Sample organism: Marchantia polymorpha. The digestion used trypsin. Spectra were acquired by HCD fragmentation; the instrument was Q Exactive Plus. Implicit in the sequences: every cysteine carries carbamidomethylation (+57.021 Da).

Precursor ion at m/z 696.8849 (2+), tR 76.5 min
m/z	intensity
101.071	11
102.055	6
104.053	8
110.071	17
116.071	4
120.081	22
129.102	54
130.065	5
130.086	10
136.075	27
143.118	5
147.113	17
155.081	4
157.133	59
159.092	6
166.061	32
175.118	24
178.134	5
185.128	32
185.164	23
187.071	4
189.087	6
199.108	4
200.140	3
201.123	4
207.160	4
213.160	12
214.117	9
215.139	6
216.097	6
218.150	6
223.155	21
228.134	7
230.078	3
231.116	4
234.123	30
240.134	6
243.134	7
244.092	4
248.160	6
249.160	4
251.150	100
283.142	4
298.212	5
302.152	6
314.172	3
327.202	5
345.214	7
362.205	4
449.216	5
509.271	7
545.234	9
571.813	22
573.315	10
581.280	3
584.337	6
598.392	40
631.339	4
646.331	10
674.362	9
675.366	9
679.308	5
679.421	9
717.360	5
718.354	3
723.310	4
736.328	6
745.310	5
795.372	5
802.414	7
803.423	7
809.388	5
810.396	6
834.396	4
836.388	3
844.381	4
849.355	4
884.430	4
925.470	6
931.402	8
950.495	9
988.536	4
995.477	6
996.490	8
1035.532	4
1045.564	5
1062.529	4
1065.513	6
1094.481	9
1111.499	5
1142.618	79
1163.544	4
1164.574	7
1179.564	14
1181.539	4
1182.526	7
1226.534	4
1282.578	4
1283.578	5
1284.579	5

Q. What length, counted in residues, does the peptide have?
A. Residues: 14.

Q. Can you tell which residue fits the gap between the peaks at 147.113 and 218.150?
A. Gap 71.037: alanine (A), residue mass 71.037.

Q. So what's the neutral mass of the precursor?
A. First m/z − 1.00728, then × 2: 1391.755 Da.

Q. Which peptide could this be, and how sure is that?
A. {"LHPGGAFDPLGLAK": "confident"}

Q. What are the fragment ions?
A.
- b2, 251.150
- y12, 1142.618
- y1-H2O, 129.102
- y6, 598.392
- F immonium, 120.081
- y12^2, 571.813
- a2, 223.155
- H immonium, 110.071
- y1, 147.113
- y1-NH3, 130.086
- PGGAFD internal, 545.234
- y2, 218.150
- y11, 1045.564
- b8, 795.372
- y2-NH3, 201.123
- PGGA internal, 283.142
- y13-H2O^2, 631.339
- b11, 1062.529
- y10, 988.536
- y2-H2O, 200.140
Likely co-fragmented peptide: AITSQDGMTADWYHFNTK/3 at m/z 695.98, with b2 185.128, y2 248.160, y3 362.205, y4 509.271, y5 646.331, y6 809.388, y7 995.477, y9 1181.539, y10 1282.578